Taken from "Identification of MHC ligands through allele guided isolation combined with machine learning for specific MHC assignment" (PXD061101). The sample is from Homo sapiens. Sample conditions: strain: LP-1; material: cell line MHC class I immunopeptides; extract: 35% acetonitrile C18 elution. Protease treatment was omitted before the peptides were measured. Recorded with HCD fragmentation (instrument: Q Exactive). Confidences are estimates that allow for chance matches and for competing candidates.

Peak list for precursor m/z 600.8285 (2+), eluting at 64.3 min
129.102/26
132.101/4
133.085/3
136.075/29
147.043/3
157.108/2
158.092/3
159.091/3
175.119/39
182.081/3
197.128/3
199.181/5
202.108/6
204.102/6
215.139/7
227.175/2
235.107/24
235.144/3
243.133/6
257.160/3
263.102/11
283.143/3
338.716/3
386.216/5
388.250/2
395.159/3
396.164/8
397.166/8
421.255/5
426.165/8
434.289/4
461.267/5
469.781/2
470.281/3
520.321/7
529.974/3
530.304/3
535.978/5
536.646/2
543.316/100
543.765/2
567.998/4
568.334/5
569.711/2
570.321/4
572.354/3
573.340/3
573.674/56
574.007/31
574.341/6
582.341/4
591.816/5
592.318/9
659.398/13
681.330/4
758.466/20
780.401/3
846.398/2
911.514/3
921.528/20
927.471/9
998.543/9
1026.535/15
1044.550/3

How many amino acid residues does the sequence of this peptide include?
9 amino acid residues.

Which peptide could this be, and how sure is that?
DFYVRVFVR
Est. probability: 0.99
Other contenders: none close

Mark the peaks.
[(136.075, "imm Y"), (157.108, "y1-18"), (158.092, "y1-17"), (175.119, "y1"), (235.107, "a2"), (257.160, "y2-17"), (263.102, "b2"), (338.716, "y5(2+)"), (388.250, "y6(2+)"), (421.255, "y3"), (426.165, "b3"), (461.267, "y7-17(2+)"), (469.781, "y7(2+)"), (520.321, "y4"), (543.316, "y8(2+)"), (592.318, "prec-17(2+)"), (659.398, "y5-17"), (681.330, "b5"), (758.466, "y6-17"), (780.401, "b6"), (921.528, "y7-17"), (927.471, "b7"), (998.543, "a8"), (1026.535, "b8")]

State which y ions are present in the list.
y1, y3, y4, y5, y6, y7 and y8.

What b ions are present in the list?
b2, b3, b5, b6, b7 and b8.